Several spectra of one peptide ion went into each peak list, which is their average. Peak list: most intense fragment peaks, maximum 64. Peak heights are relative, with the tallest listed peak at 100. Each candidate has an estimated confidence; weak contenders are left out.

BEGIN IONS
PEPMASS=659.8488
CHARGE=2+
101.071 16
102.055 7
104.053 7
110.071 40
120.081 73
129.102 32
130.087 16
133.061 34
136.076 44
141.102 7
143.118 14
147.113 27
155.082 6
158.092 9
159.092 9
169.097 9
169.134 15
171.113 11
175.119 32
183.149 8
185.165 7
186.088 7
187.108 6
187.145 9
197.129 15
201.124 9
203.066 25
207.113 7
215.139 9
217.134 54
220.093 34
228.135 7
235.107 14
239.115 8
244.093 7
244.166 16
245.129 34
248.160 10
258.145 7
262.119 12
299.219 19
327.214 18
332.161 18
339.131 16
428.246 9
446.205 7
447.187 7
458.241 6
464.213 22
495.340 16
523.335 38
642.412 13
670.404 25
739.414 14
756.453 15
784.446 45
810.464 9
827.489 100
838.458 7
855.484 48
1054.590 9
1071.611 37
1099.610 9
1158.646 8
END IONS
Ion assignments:
- 120.081: imm. F
- 133.061: y1+
- 203.066: y2-NH3+
- 220.093: y2+
- 299.219: a3+
- 327.214: b3+
- 332.161: PFS internal
- 428.246: b8++
- 446.205: y4-H2O+
- 447.187: y4-NH3+
- 458.241: PVFN internal
- 464.213: y4+
- 495.340: a5+
- 523.335: b5+
- 642.412: a6+
- 670.404: b6+
- 756.453: a7+
- 784.446: b7+
- 827.489: a8+
- 838.458: b8-NH3+
- 855.484: b8+
- 1071.611: a10+
- 1099.610: b10+
Ranking:
* RGIPVFNAPFSN, probability 99%
Formula: C61H91N17O16
Theoretical neutral mass: 1317.6830 Da
Matched intensity: 51%
Protein match: D-3-phosphoglycerate dehydrogenase (serA, P0A9T0)
Position in protein: 97-108
Organism: Escherichia coli
Order not shown by the fragments: R1-I3, P4-V5, P9-F10

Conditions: Sample source (organism): Escherichia coli. The spectra were recorded with HCD fragmentation.